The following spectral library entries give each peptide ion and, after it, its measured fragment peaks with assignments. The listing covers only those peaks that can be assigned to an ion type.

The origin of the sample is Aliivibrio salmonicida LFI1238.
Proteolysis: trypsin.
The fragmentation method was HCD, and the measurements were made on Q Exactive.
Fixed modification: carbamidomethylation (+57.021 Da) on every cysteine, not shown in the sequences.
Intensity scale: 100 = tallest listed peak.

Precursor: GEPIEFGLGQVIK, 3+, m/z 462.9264
mz=120.081; relInt=100; assignment=Imm-F
mz=159.076; relInt=56; assignment=a2
mz=544.345; relInt=40; assignment=y5
mz=129.102; relInt=38; assignment=y1-18
mz=147.113; relInt=38; assignment=y1
mz=187.071; relInt=31; assignment=b2
mz=102.055; relInt=25; assignment=Imm-E
mz=340.187; relInt=24; assignment=int(EPI)
mz=130.086; relInt=22; assignment=y1-17
mz=285.156; relInt=19; assignment=int(GQV)
mz=260.197; relInt=16; assignment=y2
mz=714.450; relInt=10; assignment=y7
mz=990.563; relInt=9; assignment=y9
mz=101.071; relInt=8; assignment=Imm-Q
mz=359.265; relInt=8; assignment=y3
mz=861.519; relInt=7; assignment=y8
Confidence: very high

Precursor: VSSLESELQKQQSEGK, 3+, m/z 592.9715
mz=129.102; relInt=100; assignment=y1-18
mz=159.113; relInt=56; assignment=a2
mz=204.134; relInt=50; assignment=y2
mz=839.417; relInt=46; assignment=y15^2
mz=187.108; relInt=45; assignment=b2
mz=631.323; relInt=41; assignment=y11^2
mz=795.901; relInt=40; assignment=y14^2
mz=695.843; relInt=32; assignment=y12^2
mz=804.422; relInt=29; assignment=y7
mz=420.209; relInt=22; assignment=y4
mz=1045.562; relInt=22; assignment=y9
mz=256.129; relInt=21; assignment=b3-18
mz=676.325; relInt=20; assignment=y6
mz=932.483; relInt=16; assignment=y8
mz=147.113; relInt=16; assignment=y1
mz=1261.638; relInt=16; assignment=y11
mz=752.385; relInt=16; assignment=y13^2
mz=330.166; relInt=14; assignment=int(SLE)
Confidence: very high